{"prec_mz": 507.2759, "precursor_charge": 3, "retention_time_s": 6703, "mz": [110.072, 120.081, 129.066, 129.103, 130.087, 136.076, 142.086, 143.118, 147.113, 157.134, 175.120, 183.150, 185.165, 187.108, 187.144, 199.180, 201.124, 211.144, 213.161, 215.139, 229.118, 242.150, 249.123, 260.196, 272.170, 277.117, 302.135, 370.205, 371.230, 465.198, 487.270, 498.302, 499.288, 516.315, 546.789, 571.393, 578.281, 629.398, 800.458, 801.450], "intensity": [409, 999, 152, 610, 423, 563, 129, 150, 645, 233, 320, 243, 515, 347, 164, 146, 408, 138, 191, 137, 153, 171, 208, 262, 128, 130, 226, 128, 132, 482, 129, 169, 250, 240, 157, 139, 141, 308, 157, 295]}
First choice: DK(+58.01)YLQNAIQQLK - 0.75
Annotation:
129.103  y1-H2O
130.087  y1-NH3
136.076  immonium Y
147.113  y1
260.196  y2
302.135  b2
371.230  y3-NH3
465.198  b3
498.302  y4-H2O
499.288  y4-NH3
516.315  y4
578.281  b4
629.398  y5

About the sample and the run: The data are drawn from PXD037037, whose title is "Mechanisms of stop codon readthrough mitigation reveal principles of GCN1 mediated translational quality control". Species listed for the study: Caenorhabditis elegans and Homo sapiens. The peptides come from proteins digested with trypsin. Instrument and fragmentation method: Q Exactive HF, HCD.